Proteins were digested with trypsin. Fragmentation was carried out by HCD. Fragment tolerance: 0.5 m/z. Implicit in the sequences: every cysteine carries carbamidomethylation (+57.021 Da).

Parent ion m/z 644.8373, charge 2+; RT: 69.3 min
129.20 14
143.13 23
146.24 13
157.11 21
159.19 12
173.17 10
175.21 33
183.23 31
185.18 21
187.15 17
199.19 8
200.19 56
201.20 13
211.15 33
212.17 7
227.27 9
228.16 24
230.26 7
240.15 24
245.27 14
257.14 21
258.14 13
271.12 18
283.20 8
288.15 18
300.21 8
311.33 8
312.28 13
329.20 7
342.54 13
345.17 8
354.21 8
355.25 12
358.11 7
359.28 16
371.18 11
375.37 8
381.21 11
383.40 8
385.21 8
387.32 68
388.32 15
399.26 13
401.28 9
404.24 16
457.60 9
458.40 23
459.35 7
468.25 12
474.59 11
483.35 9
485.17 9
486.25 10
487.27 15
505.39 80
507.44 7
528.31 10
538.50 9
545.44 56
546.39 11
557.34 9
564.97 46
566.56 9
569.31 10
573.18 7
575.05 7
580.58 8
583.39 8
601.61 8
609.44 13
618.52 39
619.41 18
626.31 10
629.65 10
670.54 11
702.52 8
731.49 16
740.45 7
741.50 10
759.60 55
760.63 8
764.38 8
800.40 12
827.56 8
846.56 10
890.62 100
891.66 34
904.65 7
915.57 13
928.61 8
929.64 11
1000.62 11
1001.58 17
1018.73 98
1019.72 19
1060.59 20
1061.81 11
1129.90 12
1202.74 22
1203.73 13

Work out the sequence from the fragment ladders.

The neutral mass calculated from the precursor m/z 644.8373 and charge 2+ is 1287.660 Da.

y series, read from the C-terminus, starting from water plus a proton (19.018):
y1 175.21: +156.19 = R
y2 288.15: +112.94 = L/I
y3 401.28: +113.13 = L/I
y4 458.40: +57.12 = G
y5 545.44: +87.04 = S
y7 759.60: +214.16 = tentatively D + V, or L/I + T, order unknown
y8 890.62: +131.02 = M
y9 1018.73: +128.11 = K/Q
From the final y ion to the whole peptide (MH+): 269.94 = tentatively N + R, order unknown

Series: b; read from: N-terminus; start: a proton (1.007):
b2 143.13: +142.12 = maybe A + A
b4 399.26: +256.13 = maybe K/Q + K/Q
b? 1001.58: +602.32 = an unresolved gap
How far from the last b ion to MH+ minus water? 269.08 = tentatively L/I + R, order unknown

From b 143.13, y 1018.73 and the neutral mass: 127.81 = K/Q

Putting the steps together: (142.12 Da)(K/Q)(K/Q)M(214.16 Da)SGLLR. This is not a full sequence. L = Leu or Ile.

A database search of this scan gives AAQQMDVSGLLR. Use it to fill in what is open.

142.12 = AA (calculated 142.074)
214.16 = DV (calculated 214.095)
Calculated mass 1287.661 Da; observed 1287.660 Da.

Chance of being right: 99%
Peak annotations: 175.21 [y1], 288.15 [y2], 401.28 [y3], 458.40 [y4], 545.44 [y5], 759.60 [y7], 890.62 [y8], 1018.73 [y9], 609.44 [y11++], 143.13 [b2], 399.26 [b4], 1001.58 [b10], 383.40 [y3-H2O], 741.50 [y7-H2O], 1000.62 [y9-H2O], 381.21 [b4-H2O], 459.35 [y4 13C], 546.39 [y5 13C], 760.63 [y7 13C], 891.66 [y8 13C], 1019.72 [y9 13C]